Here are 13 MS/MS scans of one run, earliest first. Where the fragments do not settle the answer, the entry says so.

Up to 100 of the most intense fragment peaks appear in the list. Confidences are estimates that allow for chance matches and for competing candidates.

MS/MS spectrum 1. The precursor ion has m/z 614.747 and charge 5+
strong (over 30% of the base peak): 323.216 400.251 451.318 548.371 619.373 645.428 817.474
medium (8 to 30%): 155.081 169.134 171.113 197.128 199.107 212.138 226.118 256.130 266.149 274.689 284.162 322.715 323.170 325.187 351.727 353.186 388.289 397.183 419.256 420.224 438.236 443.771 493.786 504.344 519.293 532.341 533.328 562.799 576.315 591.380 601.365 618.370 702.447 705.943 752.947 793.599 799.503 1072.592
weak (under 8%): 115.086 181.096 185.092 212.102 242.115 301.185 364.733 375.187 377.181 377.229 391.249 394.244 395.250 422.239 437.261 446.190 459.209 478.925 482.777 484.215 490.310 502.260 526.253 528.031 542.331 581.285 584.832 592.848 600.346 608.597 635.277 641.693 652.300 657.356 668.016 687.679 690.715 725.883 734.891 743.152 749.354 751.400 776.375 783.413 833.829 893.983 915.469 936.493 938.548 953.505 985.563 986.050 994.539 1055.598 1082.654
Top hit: [TMTpro]-NLSPTPASPNQGPPPQVPVSPGPPK[TMTpro] via the M+1 peak (near certain, 99%)
Fragment annotation: 155.081 internal GP; 169.134 internal VP-CO; 171.113 internal PT-CO; 181.096 internal PT-H2O; 185.092 internal SP; 197.128 internal VP; 199.107 internal PT; 212.102 internal PN; 226.118 internal PQ; 242.115 internal SPG; 256.130 internal PAS; 266.149 internal PVS-H2O; 274.689 y2²⁺; 284.162 internal PVS; 323.170 internal PPQ; 323.216 y3²⁺; 325.187 internal PQV; 351.727 y4²⁺; 397.183 internal PNQG; 400.251 y5²⁺; 419.256 b1; 420.224 internal PPPQ; 422.239 internal PPQV; 438.236 internal PVSPG; 443.771 y6²⁺; 451.318 y1; 504.344 a2; 519.293 internal PPPQV; 532.341 b2; 548.371 y2; 591.380 a3; 601.365 b3-H2O; 619.373 b3; 645.428 y3; 702.447 y4; 799.503 y5; 817.474 b5; 985.563 b7; 1072.592 b8; 1082.654 y8

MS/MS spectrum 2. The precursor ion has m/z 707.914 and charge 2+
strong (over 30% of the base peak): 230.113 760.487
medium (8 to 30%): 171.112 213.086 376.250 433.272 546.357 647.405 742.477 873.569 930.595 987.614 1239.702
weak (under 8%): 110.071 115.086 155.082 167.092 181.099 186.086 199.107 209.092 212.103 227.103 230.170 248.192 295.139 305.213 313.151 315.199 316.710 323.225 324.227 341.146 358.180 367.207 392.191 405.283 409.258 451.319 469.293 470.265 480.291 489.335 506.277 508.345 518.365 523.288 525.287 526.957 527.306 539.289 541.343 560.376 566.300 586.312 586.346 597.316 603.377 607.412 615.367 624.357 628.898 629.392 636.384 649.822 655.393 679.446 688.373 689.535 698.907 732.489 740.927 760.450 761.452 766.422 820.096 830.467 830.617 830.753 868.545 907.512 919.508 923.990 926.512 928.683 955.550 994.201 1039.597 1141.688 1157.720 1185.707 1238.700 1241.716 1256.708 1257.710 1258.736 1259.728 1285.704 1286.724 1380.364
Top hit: [TMTpro]-QLTLLGGPTPN (near certain, 99%)
Fragment annotation: 155.082 internal GP; 171.112 internal LG; 181.099 internal PT-H2O; 199.107 internal PT; 212.103 y2-H2O; 213.086 y2-NH3; 230.113 y2; 305.213 intact tag; 313.151 y3-H2O; 405.283 a1; 433.272 b1; 518.365 a2; 546.357 b2; 629.392 b3-H2O; 647.405 b3; 698.907 precursor-H2O²⁺; 732.489 a4; 742.477 b4-H2O; 760.487 b4; 873.569 b5; 930.595 b6; 987.614 b7; 1157.720 a9; 1185.707 b9

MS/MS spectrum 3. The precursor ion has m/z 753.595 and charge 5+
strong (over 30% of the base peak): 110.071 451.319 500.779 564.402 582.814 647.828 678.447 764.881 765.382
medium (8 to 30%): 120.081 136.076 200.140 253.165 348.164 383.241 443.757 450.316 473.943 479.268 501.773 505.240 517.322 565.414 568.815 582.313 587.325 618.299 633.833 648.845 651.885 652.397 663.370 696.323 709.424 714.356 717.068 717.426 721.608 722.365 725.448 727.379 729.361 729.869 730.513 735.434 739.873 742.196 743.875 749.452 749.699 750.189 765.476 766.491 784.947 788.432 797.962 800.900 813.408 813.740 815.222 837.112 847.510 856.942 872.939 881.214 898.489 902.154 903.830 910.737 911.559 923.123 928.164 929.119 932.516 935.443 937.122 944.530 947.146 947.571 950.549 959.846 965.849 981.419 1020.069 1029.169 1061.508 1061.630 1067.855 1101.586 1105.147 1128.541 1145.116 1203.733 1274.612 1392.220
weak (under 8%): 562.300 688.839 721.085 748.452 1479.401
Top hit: [TMTpro]-TPVFHNYMYAPEDAEVLRPYSNVSNLK[TMTpro] via the M+1 peak (near certain, 99%)
Fragment annotation: 110.071 imm(H); 120.081 imm(F); 136.076 imm(Y); 383.241 y4²⁺; 443.757 b5²⁺; 451.319 y1; 500.779 b6²⁺; 564.402 y2; 582.313 b7²⁺; 582.814 b7²⁺ iso1; 647.828 b8²⁺; 663.370 y9²⁺; 678.447 y3; 729.361 b9²⁺; 729.869 b9²⁺ iso1; 748.452 y4-NH3; 749.452 b4; 764.881 b10²⁺; 765.382 b10²⁺ iso1; 765.476 y4; 797.962 y11²⁺; 813.408 b11²⁺; 929.119 b21³⁺; 935.443 b13²⁺; 1029.169 b24³⁺

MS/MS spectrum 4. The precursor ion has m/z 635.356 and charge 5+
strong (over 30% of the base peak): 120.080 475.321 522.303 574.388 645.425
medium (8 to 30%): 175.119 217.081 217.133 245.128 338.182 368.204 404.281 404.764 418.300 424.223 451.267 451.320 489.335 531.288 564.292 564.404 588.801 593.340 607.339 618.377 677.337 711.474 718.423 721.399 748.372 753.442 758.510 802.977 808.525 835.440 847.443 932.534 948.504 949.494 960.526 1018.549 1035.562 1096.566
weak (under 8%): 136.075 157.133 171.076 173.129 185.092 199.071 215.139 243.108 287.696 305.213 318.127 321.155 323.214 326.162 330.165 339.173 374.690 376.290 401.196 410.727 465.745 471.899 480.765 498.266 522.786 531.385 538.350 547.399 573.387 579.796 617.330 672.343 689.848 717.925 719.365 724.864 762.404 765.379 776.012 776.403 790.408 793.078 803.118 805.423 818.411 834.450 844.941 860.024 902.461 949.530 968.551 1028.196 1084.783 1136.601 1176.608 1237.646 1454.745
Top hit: [TMTpro]-VAVAIPNRPPDAVLTDTTSLNQAALYR via the M+2 peak (near certain, 99%)
Fragment annotation: 136.075 imm(Y); 175.119 y1; 199.071 internal TD-H2O; 215.139 internal LT; 217.081 internal TD; 243.108 internal NQ; 305.213 intact tag; 318.127 internal TDT; 321.155 y2-NH3; 330.165 internal LTD; 338.182 y2; 368.204 internal PNR; 376.290 a1; 404.281 b1; 451.267 y3; 475.321 b2; 522.303 y4; 574.388 b3; 593.340 y5; 645.425 b4; 677.337 internal PNRPPD; 717.925 b11²⁺; 718.423 b11²⁺ iso1; 721.399 y6; 753.442 b12²⁺; 758.510 b5; 802.977 b13²⁺; 818.411 y7-NH3; 835.440 y7; 1035.562 y9; 1136.601 y10; 1237.646 y11

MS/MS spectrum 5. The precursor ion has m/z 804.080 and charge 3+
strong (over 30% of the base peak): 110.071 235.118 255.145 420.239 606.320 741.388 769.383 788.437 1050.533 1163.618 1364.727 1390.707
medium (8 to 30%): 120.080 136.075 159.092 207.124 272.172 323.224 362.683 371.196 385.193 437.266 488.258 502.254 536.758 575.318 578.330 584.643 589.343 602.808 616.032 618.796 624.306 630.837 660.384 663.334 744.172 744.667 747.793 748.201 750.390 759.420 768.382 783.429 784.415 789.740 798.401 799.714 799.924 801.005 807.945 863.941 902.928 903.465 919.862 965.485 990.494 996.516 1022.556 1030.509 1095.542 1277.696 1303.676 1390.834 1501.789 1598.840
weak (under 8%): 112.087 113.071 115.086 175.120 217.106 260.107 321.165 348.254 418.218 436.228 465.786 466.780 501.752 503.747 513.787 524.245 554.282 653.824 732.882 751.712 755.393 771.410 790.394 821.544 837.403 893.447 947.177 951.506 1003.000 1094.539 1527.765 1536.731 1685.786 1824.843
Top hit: [TMTpro]-DWYPHSRLFDQAFGLPR via the M+1 peak (very likely, 90%)
Fragment annotation: 110.071 imm(H); 112.087 imm(R-NH3); 120.080 imm(F); 136.075 imm(Y); 159.092 imm(W); 175.120 y1; 207.124 internal PH-CO; 235.118 internal PH; 255.145 y2-NH3; 272.172 y2; 420.239 b1; 502.254 b5²⁺; 536.758 b6-H2O²⁺; 578.330 a2; 589.343 y5; 606.320 b2; 660.384 y6; 741.388 a3; 769.383 b3; 771.410 y7-NH3; 788.437 y7; 903.465 y8; 1050.533 y9; 1163.618 y10

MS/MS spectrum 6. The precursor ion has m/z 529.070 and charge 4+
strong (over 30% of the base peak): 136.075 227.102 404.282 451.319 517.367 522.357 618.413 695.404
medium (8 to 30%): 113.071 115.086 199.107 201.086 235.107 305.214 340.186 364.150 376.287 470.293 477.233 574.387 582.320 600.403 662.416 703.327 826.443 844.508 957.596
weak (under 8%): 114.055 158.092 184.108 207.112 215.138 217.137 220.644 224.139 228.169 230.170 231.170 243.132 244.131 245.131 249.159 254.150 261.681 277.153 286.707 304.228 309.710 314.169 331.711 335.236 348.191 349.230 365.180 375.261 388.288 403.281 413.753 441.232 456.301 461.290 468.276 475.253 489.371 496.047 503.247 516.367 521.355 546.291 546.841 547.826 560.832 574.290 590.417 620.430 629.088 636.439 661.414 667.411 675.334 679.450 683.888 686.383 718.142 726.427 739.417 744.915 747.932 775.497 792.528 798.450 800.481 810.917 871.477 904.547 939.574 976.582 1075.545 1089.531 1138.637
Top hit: [TMTpro]-VLTPELYAELRAK[TMTpro] via the M+2 peak (very likely, 90%)
Fragment annotation: 136.075 imm(Y); 199.107 internal TP; 201.086 internal AE; 207.112 internal YA-CO; 215.138 internal LT; 227.102 internal PE; 235.107 internal YA; 243.132 internal EL; 249.159 internal LY-CO; 261.681 y2²⁺; 277.153 internal LY; 305.214 intact tag; 314.169 internal AEL; 340.186 internal PEL; 348.191 internal LYA; 364.150 internal YAE; 376.287 a1; 404.282 b1; 441.232 internal LTPE; 451.319 y1; 477.233 internal ELYA; 489.371 a2; 503.247 internal PELY; 517.367 b2; 522.357 y2; 574.290 internal PELYA; 590.417 a3; 600.403 b3-H2O; 618.413 b3; 703.327 internal PELYAE; 844.508 b5; 939.574 b6-H2O; 957.596 b6

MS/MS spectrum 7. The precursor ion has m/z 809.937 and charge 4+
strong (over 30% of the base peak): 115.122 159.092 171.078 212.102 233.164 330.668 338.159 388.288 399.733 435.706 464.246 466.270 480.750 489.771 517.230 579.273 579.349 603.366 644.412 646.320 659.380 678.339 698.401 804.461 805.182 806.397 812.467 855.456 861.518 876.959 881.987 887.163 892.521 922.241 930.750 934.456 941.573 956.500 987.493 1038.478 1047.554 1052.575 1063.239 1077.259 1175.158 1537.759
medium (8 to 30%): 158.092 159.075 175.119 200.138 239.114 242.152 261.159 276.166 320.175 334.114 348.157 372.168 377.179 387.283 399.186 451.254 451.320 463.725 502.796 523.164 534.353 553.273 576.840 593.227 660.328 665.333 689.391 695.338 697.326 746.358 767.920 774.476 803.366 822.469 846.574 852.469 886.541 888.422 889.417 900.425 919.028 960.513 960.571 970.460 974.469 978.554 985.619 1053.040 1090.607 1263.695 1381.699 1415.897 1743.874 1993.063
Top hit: FLEQQNQVLQTK[TMTpro]WELLQQVDTSTR (near certain, 99%)
Fragment annotation: 158.092 y1-NH3; 159.092 imm(W); 175.119 y1; 233.164 a2; 261.159 b2; 276.166 y2; 330.668 y6-H2O²⁺; 464.246 y4; 579.273 y5; 646.320 b5; 660.328 y6-H2O; 678.339 y6; 806.397 y7; 861.518 internal K[TMTpro]WEL; 888.422 b7; 934.456 y8; 970.460 b8-NH3; 987.493 b8; 1047.554 y9; 1175.158 y17²⁺

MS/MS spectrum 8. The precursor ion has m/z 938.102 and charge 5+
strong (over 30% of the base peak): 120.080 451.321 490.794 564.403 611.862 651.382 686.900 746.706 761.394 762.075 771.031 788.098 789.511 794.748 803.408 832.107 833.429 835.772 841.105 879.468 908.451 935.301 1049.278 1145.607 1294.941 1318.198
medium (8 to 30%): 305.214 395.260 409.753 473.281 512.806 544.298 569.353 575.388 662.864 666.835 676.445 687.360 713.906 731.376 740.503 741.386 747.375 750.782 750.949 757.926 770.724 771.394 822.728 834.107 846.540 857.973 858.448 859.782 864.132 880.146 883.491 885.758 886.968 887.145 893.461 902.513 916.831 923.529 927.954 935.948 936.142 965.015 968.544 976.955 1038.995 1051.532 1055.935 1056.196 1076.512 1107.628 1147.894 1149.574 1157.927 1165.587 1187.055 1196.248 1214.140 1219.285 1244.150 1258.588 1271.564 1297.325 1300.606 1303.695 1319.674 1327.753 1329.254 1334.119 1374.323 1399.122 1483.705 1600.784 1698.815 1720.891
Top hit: [TMTpro]-VAVNGVQLHYQQTGEGDHAVLLLPGMLGSGETDFGPQLK[TMTpro] via the M+2 peak (long shot, 35%); another sequence or form (likely, 65%)
Fragment annotation: 120.080 imm(F); 305.214 intact tag; 395.260 y4²⁺; 451.321 y1; 564.403 y2; 611.862 b9²⁺; 746.706 b18³⁺; 761.394 y12-H2O²⁺; 789.511 y4; 803.408 b20³⁺; 841.105 b21³⁺; 846.540 y5; 965.015 b15²⁺

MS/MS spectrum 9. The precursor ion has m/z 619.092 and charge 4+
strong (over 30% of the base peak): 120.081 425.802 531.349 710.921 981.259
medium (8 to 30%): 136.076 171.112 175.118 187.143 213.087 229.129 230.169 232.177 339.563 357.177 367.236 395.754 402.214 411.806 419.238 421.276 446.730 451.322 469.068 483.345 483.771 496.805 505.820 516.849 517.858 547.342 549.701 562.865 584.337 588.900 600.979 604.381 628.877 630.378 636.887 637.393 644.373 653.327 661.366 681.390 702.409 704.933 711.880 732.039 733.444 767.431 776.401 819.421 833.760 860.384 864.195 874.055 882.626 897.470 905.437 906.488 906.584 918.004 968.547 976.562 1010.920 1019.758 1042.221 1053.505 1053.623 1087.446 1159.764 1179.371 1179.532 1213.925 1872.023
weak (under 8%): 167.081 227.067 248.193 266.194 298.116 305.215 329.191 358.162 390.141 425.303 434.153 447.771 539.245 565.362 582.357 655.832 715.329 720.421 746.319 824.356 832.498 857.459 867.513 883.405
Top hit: [TMTpro]-K[TMTpro]IPNPDFFEDLEPFR via the M+1 peak (near certain, 99%)
Fragment annotation: 120.081 imm(F); 175.118 y1; 305.215 intact tag; 358.162 internal EDL; 402.214 y3-NH3; 419.238 y3; 425.802 b2²⁺; 531.349 b4²⁺; 628.877 b6-NH3²⁺; 637.393 b6²⁺; 661.366 y5; 702.409 b7-NH3²⁺; 710.921 b7²⁺; 776.401 y6; 905.437 y7; 906.488 b10²⁺

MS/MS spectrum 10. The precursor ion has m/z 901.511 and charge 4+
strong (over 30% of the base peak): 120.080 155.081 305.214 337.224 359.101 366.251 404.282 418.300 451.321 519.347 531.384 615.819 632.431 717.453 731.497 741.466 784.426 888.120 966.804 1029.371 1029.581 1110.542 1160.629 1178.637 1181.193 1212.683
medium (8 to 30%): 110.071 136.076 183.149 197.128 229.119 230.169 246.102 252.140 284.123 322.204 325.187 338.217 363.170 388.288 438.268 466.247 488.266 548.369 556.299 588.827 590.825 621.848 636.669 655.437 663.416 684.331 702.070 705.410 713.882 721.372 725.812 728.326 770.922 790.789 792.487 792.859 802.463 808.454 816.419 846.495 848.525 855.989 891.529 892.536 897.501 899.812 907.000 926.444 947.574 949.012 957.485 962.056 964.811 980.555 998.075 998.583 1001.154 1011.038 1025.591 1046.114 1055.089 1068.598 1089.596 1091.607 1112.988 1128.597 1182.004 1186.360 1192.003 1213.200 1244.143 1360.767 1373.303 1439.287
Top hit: [TMTpro]-LTLVC[Carbamidomethyl]ESAP[Oxidation]GPITMDLTGDLEALK[TMTpro]K[TMTpro] via the M+2 peak (toss-up, 55%); [TMTpro]-LTLVC[Carbamidomethyl]ESAPGPITM[Oxidation]DLTGDLEALK[TMTpro]K[TMTpro] via the M+2 peak (long shot, 30%); another sequence or form (long shot, 15%)
The doubt is over which residue is modified.
Fragment annotation, taking the likeliest candidate: 305.214 intact tag; 418.300 b1; 451.321 y1; 519.347 b2; 632.431 b3; 655.437 y6²⁺; 731.497 b4; 741.466 y8²⁺; 808.454 y17³⁺; 848.525 y10²⁺; 891.529 b5; 892.536 b5 iso1; 1089.596 b7-H2O; 1160.629 b8-H2O; 1178.637 b8

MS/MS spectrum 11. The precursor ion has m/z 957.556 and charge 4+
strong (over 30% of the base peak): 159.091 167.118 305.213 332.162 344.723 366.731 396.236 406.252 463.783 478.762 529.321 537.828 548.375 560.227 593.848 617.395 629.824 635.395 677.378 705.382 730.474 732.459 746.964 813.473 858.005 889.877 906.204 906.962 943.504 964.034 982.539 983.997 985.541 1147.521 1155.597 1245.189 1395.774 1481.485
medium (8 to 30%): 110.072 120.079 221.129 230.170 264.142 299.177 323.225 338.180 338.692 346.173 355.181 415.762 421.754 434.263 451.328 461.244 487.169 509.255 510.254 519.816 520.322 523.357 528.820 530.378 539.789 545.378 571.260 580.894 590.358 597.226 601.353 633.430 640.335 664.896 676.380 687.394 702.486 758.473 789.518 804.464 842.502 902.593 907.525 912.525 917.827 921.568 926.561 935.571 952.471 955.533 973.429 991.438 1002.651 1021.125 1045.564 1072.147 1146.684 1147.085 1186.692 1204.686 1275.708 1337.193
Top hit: none found

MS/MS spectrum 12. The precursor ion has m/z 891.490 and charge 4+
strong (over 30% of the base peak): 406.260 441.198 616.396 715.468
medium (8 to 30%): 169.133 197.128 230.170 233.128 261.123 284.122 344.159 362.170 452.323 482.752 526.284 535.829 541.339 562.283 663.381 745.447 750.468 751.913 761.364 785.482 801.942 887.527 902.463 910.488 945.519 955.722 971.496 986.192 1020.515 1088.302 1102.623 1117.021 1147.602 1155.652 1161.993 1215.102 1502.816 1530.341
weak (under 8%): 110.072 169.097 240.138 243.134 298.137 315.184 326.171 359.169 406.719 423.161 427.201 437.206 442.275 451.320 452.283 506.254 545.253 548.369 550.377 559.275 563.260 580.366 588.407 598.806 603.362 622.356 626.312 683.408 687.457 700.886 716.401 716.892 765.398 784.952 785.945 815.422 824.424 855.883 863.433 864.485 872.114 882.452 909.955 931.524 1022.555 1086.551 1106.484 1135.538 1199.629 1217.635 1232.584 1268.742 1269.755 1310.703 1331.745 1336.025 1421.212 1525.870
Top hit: [TMTpro]-TPIVPVEDLPYTLSMVATIDSQHGIEK[TMTpro] via the M+1 peak (near certain, 99%)
Fragment annotation: 110.072 imm(H); 326.171 internal PVE; 344.159 internal PYT-H2O; 362.170 internal PYT; 406.260 b1; 441.198 internal PVED; 451.320 y1; 580.366 y2; 588.407 a3; 616.396 b3; 715.468 b4; 716.401 y10²⁺; 750.468 y4; 751.913 y11²⁺; 765.398 y18³⁺; 887.527 y5; 910.488 y14²⁺; 1102.623 y7; 1147.602 y18²⁺; 1155.652 b8; 1199.629 y8-H2O; 1217.635 y8; 1268.742 b9; 1269.755 b9 iso1; 1502.816 y11; 1530.341 y25²⁺

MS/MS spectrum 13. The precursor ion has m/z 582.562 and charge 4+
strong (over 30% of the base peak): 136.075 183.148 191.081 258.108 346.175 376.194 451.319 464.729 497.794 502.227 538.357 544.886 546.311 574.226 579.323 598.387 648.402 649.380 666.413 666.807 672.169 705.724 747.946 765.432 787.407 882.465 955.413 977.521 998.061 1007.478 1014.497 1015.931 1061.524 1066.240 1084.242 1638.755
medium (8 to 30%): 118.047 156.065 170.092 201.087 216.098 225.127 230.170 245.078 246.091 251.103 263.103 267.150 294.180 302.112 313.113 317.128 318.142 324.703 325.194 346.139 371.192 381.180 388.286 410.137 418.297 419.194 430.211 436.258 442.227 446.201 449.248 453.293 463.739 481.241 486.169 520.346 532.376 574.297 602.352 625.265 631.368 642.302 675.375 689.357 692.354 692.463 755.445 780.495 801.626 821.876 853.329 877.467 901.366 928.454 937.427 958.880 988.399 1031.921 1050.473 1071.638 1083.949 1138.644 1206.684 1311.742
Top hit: NMAEQIIQEIYSQIQSK[TMTpro] (near certain, 99%)
Fragment annotation: 136.075 imm(Y); 246.091 b2; 317.128 b3; 324.703 y3-H2O²⁺; 325.194 y3-NH3²⁺; 371.192 internal EQI; 442.227 internal AEQI; 451.319 y1; 497.794 y6²⁺; 520.346 y2-H2O; 538.357 y2; 574.226 b5; 579.323 y7²⁺; 648.402 y3-H2O; 649.380 y3-NH3; 666.413 y3; 928.454 b8

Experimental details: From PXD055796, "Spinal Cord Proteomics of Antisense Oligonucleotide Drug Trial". Sample organism: Homo sapiens. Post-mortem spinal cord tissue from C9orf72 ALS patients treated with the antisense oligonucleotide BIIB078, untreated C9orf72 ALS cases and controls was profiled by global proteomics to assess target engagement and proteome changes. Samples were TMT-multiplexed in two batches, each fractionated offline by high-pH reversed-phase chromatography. Conditions of this sample: run type: fraction series; material: spinal cord tissue; extract: high-pH reversed-phase peptide fraction; fraction: 06. Cleaved with trypsin. Acquisition: HCD on Orbitrap Astral.